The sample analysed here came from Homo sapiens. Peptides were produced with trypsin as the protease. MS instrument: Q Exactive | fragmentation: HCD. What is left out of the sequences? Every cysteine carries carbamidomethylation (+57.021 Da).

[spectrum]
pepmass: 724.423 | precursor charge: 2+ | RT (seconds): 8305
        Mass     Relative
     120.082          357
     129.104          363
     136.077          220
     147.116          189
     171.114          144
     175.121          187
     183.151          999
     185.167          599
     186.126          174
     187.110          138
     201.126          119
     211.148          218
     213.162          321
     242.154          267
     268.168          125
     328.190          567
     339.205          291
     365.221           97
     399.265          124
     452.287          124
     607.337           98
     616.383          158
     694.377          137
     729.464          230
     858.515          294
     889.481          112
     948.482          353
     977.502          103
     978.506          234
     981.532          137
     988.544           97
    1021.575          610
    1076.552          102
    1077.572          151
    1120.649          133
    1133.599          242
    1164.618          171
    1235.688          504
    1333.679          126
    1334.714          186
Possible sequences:
#1 LVDVYELTNLLR (confident)
Modified residues: none | Monoisotopic mass: 1446.8082 Da | Matched intensity: 39% | Cleavage: one end was not made by the enzyme | Order taken from the database: L1-V2, T8-L11
What each peak is:
* 136.077 = immonium Y
* 175.121 = y1
* 185.167 = a2
* 213.162 = b2
* 328.190 = b3
* 616.383 = y5
* 729.464 = y6
* 858.515 = y7
* 1021.575 = y8
* 1120.649 = y9
* 1235.688 = y10